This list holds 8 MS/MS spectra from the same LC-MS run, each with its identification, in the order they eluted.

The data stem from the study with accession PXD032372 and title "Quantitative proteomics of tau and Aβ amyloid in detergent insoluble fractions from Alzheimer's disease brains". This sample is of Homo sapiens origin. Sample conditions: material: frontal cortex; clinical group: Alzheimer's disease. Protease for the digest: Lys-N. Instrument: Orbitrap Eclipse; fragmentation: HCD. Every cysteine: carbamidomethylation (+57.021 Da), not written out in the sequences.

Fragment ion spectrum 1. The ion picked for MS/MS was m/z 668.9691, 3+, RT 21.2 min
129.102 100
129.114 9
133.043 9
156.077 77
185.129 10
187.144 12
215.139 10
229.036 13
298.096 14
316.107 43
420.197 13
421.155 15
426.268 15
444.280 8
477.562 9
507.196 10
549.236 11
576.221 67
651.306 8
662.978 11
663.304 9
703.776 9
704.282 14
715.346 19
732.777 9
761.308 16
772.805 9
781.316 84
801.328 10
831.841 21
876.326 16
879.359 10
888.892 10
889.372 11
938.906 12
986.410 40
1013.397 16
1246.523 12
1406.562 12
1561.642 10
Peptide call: KTLTPGGHAEHDGQPYCH
Posterior probability: 99%
Protein: Cysteine-rich protein 2 (CRIP2, P52943)
Assignments:
133.04,Imm-C(cam)
156.08,y1
187.14,int. TL-CO
215.14,int. TL
298.10,y2-H2O
316.11,y2
420.20,int. PGGHA
421.16,int. PYC
426.27,b4-H2O
444.28,b4
507.20,y8++
576.22,y4
651.31,b13++
662.98,precursor-H2O+++
663.30,precursor-NH3+++
704.28,y5
715.35,b14++
732.78,y13++
761.31,y6
772.81,y14-NH3++
781.32,y14++
831.84,y15++
876.33,y7
879.36,y16-H2O++
938.91,y17++
1013.40,y8
1561.64,y14

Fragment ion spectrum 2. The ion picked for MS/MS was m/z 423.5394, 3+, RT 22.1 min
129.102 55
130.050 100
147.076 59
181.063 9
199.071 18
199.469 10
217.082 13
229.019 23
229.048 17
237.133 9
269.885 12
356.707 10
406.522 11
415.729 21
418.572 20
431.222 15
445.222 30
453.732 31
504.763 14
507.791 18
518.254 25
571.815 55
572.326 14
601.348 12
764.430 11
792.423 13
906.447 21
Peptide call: KVRFCTNESQ
Posterior probability: 90%
Protein: Phospholysine phosphohistidine inorganic pyrophosphate phosphatase (LHPP, Q9H008)
Assignments:
130.05,y1-NH3
147.08,y1
217.08,y2-NH3
445.22,b7-NH3++
453.73,b7++
518.25,b8++
792.42,b6
906.45,b7

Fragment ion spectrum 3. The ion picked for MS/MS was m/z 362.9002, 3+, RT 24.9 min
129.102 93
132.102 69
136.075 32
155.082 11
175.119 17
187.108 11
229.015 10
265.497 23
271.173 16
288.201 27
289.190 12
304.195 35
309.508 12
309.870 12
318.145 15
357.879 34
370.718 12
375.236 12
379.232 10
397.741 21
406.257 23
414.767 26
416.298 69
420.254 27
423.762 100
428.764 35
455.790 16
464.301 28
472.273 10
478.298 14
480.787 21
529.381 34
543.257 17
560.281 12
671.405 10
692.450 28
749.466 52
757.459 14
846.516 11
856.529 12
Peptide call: KKLGSKDVVI
Posterior probability: 90%
Protein: Succinate--CoA ligase [ADP-forming] subunit beta, mitochondrial (SUCLA2, Q9P2R7)
Assignments:
129.10,b2++
132.10,y1
370.72,b7-NH3++
379.23,b7++
420.25,b8-NH3++
428.76,b8++
478.30,b9++
757.46,b7
856.53,b8
Probable co-eluting peptide: KNPGYIKLR (3+), giving y1 175.12, y2 288.20, y3 416.30, y4 529.38, b5 560.28, y6 749.47, y7 846.52

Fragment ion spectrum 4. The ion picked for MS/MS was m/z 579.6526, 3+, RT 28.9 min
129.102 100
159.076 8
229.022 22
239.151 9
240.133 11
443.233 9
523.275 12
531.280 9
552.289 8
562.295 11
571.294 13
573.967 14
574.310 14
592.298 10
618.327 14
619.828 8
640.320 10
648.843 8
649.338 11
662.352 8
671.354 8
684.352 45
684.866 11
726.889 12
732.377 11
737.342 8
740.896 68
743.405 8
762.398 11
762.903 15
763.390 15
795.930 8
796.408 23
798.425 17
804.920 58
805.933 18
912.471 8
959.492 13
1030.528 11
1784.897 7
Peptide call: KQIALHAELDRRASE
Posterior probability: 90%
Protein: DCC-interacting protein 13-alpha (APPL1, Q9UKG1)
Assignments:
159.08,int. AS
239.15,b2-H2O
240.13,b2-NH3
573.97,precursor-NH3+++
592.30,y10++
618.33,y5
640.32,y11-NH3++
648.84,y11++
684.35,y12++
732.38,y13-NH3++
740.90,y13++
743.41,b13-NH3++
795.93,y14-H2O++
796.41,y14-NH3++
804.92,y14++

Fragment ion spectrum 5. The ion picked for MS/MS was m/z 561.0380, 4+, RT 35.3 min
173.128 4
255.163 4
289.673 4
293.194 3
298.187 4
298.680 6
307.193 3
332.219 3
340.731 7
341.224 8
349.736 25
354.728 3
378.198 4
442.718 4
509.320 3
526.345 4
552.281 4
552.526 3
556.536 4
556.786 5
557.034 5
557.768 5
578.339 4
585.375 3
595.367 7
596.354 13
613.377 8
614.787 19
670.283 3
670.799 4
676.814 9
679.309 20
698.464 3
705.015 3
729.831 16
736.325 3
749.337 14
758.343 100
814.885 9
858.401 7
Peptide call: KRLQSIGTENTEENRRFY
Posterior probability: 90%
Assignments:
255.16,b4-NH3++
298.19,b5-H2O++
298.68,b5-NH3++
307.19,b5++
354.73,b6-H2O++
378.20,y5++
442.72,y6++
509.32,b4-NH3
526.35,b4
556.54,precursor-H2O++++
556.79,precursor-NH3++++
557.03,precursor-NH3++++ M+1
557.77,y8++
595.37,b5-H2O
596.35,b5-NH3
613.38,b5
614.79,y9++
670.80,y10-NH3++
679.31,y10++
705.02,y17+++
729.83,y11++
749.34,y12-H2O++
758.34,y12++
814.89,y13++
858.40,y14++

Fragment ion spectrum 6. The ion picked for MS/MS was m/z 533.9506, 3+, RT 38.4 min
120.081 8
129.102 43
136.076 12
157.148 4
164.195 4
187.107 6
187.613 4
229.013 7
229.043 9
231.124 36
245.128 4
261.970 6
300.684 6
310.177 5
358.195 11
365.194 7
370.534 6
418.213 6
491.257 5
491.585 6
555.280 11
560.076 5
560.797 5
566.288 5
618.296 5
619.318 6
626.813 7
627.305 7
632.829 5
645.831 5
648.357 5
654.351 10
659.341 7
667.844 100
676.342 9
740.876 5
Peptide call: KHPFFLDDRRTPA
Posterior probability: 90%
Protein: Acid ceramidase (ASAH1, Q13510)
Assignments:
120.08,Imm-F
187.11,y2
300.68,y5++
358.20,y6++
619.32,y10++
667.84,y11++

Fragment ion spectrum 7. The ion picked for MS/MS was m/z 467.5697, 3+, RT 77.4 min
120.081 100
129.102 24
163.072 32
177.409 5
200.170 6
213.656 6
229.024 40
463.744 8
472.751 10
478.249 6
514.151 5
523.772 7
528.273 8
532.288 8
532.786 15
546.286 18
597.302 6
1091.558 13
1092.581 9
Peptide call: KGWRDVTTFFSG
Posterior probability: 90%
Protein: ADP-ribosylation factor GTPase-activating protein 1 (ARFGAP1, Q8N6T3)
Assignments:
120.08,Imm-F
163.07,y2
463.74,b8-H2O++
472.75,b8++
546.29,b9++
1091.56,b9

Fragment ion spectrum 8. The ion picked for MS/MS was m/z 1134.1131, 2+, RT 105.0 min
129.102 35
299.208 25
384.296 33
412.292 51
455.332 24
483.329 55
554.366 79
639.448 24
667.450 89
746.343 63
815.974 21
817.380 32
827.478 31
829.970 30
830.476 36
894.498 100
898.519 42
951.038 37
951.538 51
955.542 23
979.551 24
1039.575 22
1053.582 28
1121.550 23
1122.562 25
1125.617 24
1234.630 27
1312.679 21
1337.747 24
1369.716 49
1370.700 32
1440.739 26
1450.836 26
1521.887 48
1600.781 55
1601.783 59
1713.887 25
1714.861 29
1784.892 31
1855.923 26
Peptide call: KGLIAAICAGPTALLAHEIGFGS
Posterior probability: 99%
Protein: Parkinson disease protein 7 (PARK7, Q99497)
Assignments:
299.21,b3
384.30,a4
412.29,b4
455.33,a5
483.33,b5
554.37,b6
667.45,b7
746.34,y7
817.38,y8
827.48,b8
829.97,b17++
830.48,b17++ M+1
894.50,b18++
898.52,b9
951.04,b19++
951.54,b19++ M+1
955.54,b10
979.55,b20++
1125.62,precursor-NH3++
1312.68,y13
1337.75,b14
1369.72,y14
1440.74,y15
1450.84,b15
1521.89,b16
1600.78,y16
1601.78,y16 M+1
1713.89,y17
1784.89,y18
1855.92,y19